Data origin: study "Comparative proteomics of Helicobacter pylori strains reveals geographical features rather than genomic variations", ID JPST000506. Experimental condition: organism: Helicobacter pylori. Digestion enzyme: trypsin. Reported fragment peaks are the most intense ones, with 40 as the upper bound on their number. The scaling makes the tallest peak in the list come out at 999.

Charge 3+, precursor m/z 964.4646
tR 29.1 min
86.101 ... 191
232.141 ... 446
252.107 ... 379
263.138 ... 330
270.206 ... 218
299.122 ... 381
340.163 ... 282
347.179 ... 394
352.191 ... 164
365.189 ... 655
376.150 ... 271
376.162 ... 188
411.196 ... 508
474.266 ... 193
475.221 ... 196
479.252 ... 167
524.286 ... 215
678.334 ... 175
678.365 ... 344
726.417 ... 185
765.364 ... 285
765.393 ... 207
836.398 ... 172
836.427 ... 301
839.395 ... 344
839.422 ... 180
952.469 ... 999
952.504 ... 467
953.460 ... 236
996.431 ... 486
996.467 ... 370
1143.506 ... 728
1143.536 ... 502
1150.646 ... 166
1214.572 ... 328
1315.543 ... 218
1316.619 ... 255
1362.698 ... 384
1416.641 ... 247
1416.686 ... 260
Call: HNIPYDVLPGANALTTAFC(+57.02)ASGFLEGR [0.99]
PTMs: carbamidomethylation on C19; Monoisotopic mass: 2890.4072 Da; Cleavages seen: 14 of 26; Species: Helicobacter pylori; Residues whose order the peaks leave open: H1-N2, P4-V7, P9-A13, G22-F23, L24-E25, G26-R27
Peaks accounted for:
232.14,y2
252.11,b2
340.16,internal-PGAN
347.18,b3-H2O
365.19,b3
376.15,internal-PYD
411.20,b7-H2O++
474.27,y4
475.22,internal-PYDV
524.29,internal-PGANAL
678.37,y6
765.36,y14++
765.39,y7
836.43,y8
839.40,b7
839.42,b16++
952.50,b8
996.47,y9
1143.54,y10
1214.57,y11
1362.70,b13
1416.64,y13